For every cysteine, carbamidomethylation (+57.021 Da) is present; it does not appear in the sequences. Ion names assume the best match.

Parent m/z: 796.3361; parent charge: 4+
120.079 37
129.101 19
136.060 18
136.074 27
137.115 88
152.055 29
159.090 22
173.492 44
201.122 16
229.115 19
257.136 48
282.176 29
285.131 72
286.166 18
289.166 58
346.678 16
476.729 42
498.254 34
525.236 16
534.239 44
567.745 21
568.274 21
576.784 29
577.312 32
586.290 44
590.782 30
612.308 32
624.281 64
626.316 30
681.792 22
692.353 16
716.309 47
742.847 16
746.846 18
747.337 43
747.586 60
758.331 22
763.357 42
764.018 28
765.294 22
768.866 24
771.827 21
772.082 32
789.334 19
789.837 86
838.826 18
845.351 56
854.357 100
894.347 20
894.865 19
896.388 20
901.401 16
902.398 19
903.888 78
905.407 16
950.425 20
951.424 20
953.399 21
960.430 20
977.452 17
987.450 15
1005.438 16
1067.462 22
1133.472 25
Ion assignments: 120.08 (Imm-F), 257.14 (a2), 282.18 (y2), 285.13 (b2), 289.17 (y4 2+), 346.68 (y5 2+), 476.73 (b8 2+), 525.24 (b9-H2O 2+), 534.24 (b9 2+), 567.75 (y9-H3PO4 2+), 568.27 (b5-H2O), 586.29 (b5), 590.78 (b10 2+), 624.28 (y10-H3PO4 2+), 681.79 (y11-H3PO4 2+), 692.35 (y5), 765.29 (y12-H3PO4 2+), 771.83 (precursor-H3PO4 4+), 772.08 (precursor-H3PO4 4+ 13C), 838.83 (y13-H3PO4 2+), 1005.44 (y8-H3PO4), 1067.46 (b9)
Possible sequences: {"HFSTLK(+8)DDDLVEFS(ph)DLES(ph)EDDER(+10)PR(+10)": 0.99}
PTMs: a heavy SILAC label on K6, phosphorylation on S14, phosphorylation on S18, a heavy SILAC label on R23 and a heavy SILAC label on R25
Monoisotopic mass: 3181.3161 Da
Precursor mass error: -0.2 ppm
Explained intensity: 35%
Bonds covered: 8 of 24
Stretches of unproven order: H1-F2, S3-L5, K6-D8, V11-D20, E22-R23, P24-R25

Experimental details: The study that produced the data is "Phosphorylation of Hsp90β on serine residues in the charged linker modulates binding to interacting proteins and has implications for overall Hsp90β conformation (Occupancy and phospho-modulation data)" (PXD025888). This one is from Homo sapiens. Tandem mass spectra were obtained on Orbitrap Fusion.